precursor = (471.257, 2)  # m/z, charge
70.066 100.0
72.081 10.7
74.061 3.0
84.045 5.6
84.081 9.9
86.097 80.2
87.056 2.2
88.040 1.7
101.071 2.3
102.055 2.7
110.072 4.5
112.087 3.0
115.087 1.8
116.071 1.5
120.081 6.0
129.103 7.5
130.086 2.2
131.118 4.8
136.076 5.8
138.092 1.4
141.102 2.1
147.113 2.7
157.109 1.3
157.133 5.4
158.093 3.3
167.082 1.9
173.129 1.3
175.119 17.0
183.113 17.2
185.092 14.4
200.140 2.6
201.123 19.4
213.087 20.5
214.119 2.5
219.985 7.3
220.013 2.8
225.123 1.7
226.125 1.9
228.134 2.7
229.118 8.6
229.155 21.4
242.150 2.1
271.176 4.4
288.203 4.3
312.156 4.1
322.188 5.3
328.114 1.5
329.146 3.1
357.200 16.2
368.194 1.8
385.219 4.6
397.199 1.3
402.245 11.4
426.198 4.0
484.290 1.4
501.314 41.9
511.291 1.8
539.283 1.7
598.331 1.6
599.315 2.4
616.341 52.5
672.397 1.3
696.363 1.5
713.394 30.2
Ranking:
1) LDPDVNLR [0.99]
PTMs: none | Theoretical neutral mass: 940.4978 Da | Bond coverage: 6 of 7 | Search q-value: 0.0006 | From protein: Putative cell division cycle ATPase (PF07_0047, P46468) | Location: 713-720 | Organism: Plasmodium falciparum
Peaks accounted for: 175.119: y1, 288.203: y2, 402.245: y3, 501.314: y4, 616.341: y5, 713.394: y6, 357.200: y6 2+, 229.118: b2, 157.109: y1-H2O, 158.093: y1-NH3, 271.176: y2-NH3, 385.219: y3-NH3, 484.290: y4-NH3, 598.331: y5-H2O, 599.315: y5-NH3, 696.363: y6-NH3, 201.123: a2, 185.092: internal-DP-CO, 200.140: internal-NL-CO, 213.087: internal-DP, 214.119: internal-VN, 228.134: internal-NL, 312.156: internal-PDV, 328.114: internal-DPD, 329.146: internal-DVN, 426.198: internal-PDVN, 539.283: internal-PDVNL, 70.066: immonium P, 72.081: immonium V, 86.097: immonium L/I, 87.056: immonium N, 88.040: immonium D, 112.087: immonium R-NH3

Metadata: Source species: Plasmodium falciparum 3D7. Interaction partners of the Plasmodium falciparum RING-box protein Rbx1 were identified by Myc-Trap immunoprecipitation from parasites episomally expressing myc-tagged PfRbx1. Wild type D10 parasites processed the same way served as the control, with three experiments each. Sample conditions: genotype: episomal PfRbx1-myc expression; treatment: Myc-Trap immunoprecipitation; extract: anti-Myc immunoprecipitate eluate. Proteins were proteolysed with trypsin. Run on Q Exactive HF, fragmented with HCD.